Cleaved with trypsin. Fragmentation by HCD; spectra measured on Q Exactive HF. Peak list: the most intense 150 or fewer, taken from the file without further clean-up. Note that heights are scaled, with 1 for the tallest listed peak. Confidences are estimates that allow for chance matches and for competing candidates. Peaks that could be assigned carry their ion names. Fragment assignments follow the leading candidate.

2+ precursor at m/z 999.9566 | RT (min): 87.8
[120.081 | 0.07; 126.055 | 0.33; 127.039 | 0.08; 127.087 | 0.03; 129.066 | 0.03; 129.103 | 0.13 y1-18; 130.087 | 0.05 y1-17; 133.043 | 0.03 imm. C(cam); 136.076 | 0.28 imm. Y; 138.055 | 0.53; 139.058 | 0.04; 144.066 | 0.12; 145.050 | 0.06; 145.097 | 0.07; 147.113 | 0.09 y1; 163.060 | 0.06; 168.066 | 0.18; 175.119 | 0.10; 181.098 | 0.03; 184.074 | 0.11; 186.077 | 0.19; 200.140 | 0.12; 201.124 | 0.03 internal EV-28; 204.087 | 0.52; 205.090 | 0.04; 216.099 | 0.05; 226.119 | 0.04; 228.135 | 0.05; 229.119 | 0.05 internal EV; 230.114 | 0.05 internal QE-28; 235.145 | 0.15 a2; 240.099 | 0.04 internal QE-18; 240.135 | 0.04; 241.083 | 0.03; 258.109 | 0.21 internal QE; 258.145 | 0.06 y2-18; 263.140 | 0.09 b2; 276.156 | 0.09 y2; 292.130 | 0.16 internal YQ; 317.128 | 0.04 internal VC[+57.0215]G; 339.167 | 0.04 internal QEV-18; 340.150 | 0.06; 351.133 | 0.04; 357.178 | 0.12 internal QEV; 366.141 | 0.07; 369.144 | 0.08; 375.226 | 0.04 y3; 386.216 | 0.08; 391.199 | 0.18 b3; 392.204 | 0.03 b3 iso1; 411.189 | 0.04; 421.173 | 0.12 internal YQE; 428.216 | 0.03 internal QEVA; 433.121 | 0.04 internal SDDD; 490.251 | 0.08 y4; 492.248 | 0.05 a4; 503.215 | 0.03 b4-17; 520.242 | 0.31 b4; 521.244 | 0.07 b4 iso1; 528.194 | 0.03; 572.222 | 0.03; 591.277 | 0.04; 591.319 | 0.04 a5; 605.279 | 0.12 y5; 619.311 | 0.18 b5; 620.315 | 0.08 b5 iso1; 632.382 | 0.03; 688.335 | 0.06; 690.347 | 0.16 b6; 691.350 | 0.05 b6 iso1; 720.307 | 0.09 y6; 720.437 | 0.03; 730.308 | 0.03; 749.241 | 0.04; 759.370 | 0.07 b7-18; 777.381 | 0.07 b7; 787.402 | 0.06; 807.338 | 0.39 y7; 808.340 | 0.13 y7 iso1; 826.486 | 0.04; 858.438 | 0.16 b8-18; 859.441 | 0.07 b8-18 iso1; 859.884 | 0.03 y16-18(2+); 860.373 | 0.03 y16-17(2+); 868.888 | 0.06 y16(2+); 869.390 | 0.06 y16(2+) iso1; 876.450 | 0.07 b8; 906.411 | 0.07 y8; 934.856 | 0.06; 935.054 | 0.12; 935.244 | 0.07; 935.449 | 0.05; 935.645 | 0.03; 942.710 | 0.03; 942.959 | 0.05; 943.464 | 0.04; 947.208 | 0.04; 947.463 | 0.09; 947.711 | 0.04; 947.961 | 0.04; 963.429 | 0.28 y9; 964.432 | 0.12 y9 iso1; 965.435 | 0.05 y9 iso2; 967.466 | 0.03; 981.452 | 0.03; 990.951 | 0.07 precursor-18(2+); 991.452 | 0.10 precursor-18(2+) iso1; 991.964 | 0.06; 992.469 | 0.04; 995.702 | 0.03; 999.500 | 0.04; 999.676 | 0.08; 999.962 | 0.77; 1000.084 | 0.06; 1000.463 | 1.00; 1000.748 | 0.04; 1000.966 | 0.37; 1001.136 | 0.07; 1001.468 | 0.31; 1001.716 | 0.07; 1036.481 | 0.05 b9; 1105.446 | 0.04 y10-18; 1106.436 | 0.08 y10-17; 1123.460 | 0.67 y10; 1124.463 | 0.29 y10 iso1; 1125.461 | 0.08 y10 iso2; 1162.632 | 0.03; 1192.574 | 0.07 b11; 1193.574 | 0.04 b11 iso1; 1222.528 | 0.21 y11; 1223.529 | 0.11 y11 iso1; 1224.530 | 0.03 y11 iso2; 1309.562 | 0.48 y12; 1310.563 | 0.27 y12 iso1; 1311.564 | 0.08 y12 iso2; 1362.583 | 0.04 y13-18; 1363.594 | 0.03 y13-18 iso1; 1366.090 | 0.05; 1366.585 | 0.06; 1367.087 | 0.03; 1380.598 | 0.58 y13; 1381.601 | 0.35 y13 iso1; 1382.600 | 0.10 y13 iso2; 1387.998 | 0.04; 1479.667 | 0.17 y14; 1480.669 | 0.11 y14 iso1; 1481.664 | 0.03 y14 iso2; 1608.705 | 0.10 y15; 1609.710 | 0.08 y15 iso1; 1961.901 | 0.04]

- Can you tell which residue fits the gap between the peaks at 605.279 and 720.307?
  Observed difference: 115.028. Matching residue: aspartate (D). Residue mass: 115.027.

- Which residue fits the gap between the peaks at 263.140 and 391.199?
  Between the peaks lies a gap of 128.059, matching glutamine (Q), for which the residue mass is 128.059.

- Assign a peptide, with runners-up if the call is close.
  VYQEVASVC[+57.0215]GVSDDDVEK (prob. 99%)

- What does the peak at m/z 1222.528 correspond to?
  m/z 1222.528 is assigned as y11, that is, the last 11 residues (VCGVSDDDVEK), charge 1+.

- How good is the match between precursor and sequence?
  theoretical_mz=999.9517; error=+4.9 ppm.

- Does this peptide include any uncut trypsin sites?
  No missed sites.

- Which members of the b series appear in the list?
  b2, b3, b4, b5, b6, b7, b8, b9 and b11.